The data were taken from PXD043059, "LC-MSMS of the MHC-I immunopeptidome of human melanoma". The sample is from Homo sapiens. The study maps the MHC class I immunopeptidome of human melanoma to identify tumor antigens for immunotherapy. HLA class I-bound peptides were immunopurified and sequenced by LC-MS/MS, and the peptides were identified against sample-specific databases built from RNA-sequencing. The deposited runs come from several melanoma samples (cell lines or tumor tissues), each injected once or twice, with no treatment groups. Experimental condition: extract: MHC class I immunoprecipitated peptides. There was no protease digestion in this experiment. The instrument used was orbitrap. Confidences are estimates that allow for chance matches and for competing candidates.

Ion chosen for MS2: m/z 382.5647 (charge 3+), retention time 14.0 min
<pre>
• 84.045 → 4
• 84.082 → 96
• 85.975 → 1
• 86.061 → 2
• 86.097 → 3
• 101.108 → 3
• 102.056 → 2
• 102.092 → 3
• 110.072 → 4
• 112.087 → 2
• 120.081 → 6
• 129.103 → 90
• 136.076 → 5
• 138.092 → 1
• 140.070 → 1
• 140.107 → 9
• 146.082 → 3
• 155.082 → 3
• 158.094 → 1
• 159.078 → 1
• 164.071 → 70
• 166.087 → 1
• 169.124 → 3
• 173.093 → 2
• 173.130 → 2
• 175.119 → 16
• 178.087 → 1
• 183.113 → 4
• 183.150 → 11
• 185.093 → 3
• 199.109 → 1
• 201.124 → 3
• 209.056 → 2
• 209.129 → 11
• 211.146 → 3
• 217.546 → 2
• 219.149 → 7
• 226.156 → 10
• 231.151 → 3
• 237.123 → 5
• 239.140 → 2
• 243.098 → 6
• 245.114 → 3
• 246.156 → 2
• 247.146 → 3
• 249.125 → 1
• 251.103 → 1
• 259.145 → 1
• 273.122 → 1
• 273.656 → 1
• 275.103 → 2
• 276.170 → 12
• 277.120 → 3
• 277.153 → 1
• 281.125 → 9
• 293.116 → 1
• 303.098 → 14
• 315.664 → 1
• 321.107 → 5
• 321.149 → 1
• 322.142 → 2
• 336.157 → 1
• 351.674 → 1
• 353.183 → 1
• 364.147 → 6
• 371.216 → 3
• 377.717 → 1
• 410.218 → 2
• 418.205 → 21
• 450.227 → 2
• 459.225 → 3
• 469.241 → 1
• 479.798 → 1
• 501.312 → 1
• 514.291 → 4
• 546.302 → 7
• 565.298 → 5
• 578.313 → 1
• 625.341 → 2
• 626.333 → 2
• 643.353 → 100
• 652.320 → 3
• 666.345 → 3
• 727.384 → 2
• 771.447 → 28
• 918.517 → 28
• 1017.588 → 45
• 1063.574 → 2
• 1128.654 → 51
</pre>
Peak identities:
* 84.082 = imm K-NH3
* 101.108 = a1+
* 112.087 = imm R-NH3
* 120.081 = imm F
* 158.094 = y1-NH3+
* 175.119 = y1+
* 211.146 = b2-NH3+
* 273.122 = y2-NH3+
* 273.656 = y5++
* 377.717 = y7-NH3++
* 418.205 = y4+
* 469.241 = internal PKGAD
* 546.302 = y5+
* 625.341 = y6-H2O+
* 626.333 = y6-NH3+
* 643.353 = y6+
* 771.447 = y7+
* 918.517 = y8+
* 1017.588 = y9+
Suggested sequence: KVFKPKGADR
Assignment confidence: 0.99
Monoisotopic mass: 1144.6717 Da
Error: +0.5 ppm
Intensity explained: 45%
Backbone bonds with an ion: 7 of 9
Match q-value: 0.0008
Residues whose order the peaks leave open: G7-D9